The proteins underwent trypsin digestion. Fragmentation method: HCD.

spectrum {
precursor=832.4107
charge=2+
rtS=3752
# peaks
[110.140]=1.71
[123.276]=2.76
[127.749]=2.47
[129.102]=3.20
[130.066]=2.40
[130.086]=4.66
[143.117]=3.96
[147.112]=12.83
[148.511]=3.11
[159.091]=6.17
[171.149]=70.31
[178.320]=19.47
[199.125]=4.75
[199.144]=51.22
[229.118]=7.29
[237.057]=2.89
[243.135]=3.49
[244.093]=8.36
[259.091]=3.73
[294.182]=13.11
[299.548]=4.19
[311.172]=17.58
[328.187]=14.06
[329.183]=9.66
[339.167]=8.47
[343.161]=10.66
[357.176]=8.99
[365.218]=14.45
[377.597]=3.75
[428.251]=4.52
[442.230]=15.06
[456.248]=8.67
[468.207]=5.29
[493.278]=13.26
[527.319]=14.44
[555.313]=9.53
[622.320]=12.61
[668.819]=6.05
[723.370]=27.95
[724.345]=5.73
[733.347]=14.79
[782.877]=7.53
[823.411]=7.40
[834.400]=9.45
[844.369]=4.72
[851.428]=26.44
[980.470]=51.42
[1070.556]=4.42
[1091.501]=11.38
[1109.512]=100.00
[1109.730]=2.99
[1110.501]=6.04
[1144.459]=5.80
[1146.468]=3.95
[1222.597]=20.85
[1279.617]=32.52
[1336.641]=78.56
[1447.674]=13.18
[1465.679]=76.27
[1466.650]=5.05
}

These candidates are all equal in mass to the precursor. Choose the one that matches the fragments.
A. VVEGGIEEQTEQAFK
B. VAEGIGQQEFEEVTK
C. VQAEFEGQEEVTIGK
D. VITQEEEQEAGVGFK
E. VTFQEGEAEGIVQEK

A (VVEGGIEEQTEQAFK).

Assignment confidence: secure, 99%
Peak labels: 1109.51: y_9, 1336.64: y_12, 1465.68: y_13, 171.15: a_2, 980.47: y_8, 199.14: b_2, 1279.62: y_11, 723.37: y_6, 851.43: y_7, 1222.60: y_10, 442.23: b_5, 733.35: y_13++, 365.22: y_3, 527.32: a_6, 328.19: b_3, 493.28: y_4, 1447.67: y_13-H2O, 294.18: y_2, 147.11: y_1, 622.32: y_5, 1091.50: y_9-H2O, 343.16: internal VEGG, 555.31: b_6, 834.40: y_7-NH3, 357.18: internal EGGI, 244.09: internal EGG, 782.88: y_14++, 823.41: prec-H2O++, 229.12: internal VE, 668.82: y_12++, 724.35: y_13-H2O++, 130.09: y_1-NH3, 259.09: internal EE, 243.14: internal IE, 129.10: y_1-H2O